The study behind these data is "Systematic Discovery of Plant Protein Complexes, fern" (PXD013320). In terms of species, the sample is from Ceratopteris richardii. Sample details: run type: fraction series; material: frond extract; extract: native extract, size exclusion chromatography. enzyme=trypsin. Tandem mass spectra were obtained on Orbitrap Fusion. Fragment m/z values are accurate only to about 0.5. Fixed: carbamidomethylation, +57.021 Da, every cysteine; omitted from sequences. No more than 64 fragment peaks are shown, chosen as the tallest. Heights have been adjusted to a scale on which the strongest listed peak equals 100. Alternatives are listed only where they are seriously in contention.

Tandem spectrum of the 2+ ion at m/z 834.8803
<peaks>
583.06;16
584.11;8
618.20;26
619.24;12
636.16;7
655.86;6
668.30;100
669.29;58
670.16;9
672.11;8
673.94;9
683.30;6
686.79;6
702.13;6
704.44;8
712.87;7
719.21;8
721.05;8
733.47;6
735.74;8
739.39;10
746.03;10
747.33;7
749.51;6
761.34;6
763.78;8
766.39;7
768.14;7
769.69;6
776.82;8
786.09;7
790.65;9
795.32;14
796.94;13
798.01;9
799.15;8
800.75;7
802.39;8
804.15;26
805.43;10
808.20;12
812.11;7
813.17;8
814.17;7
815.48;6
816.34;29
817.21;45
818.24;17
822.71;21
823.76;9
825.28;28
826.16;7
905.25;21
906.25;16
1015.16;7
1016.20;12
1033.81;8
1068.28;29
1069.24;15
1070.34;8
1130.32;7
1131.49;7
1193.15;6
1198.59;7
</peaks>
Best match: ENNNEYTWGDVTVK (90%)
Mass error: +2.0 ppm
Share of listed intensity explained: 20%
Protein: 4-hydroxy-3-methylbut-2-enyl diphosphate reductase (KP509_03G069700, A0A8T2V8P8)
Organism: Ceratopteris richardii
Fragment assignments:
* 618.20 = y6
* 804.15 = y7
* 905.25 = y8
* 1068.28 = y9
* 583.06 = b5-H2O
* 746.03 = b6-H2O
* 619.24 = y6 isotope
* 906.25 = y8 isotope
* 1069.24 = y9 isotope